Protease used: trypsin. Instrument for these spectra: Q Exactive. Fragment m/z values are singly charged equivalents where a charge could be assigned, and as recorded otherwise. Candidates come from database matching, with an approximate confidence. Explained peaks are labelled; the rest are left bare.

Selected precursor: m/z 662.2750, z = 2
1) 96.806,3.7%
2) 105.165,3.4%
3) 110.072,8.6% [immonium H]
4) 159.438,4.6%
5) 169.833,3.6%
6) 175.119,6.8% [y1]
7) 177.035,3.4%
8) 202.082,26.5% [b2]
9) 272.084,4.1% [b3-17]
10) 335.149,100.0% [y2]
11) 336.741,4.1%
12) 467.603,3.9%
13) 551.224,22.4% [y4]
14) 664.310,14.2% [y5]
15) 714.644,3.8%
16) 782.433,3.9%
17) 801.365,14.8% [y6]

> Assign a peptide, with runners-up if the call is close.
SNSSM(ox)HITDC(cam)R (0.99)

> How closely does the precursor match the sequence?
The calculated value is m/z 662.2744, and the resulting error is +0.8 ppm.

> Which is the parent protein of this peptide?
Ribonuclease pancreatic (RNASE1, P07998), residues 103 to 113.

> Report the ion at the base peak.
The annotation at m/z 335.149 is y2, which stands for the last 2 residues (CR), charge 1+.

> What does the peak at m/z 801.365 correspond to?
m/z 801.365 corresponds to y6, i.e. the last 6 residues (HITDCR), charge 1+.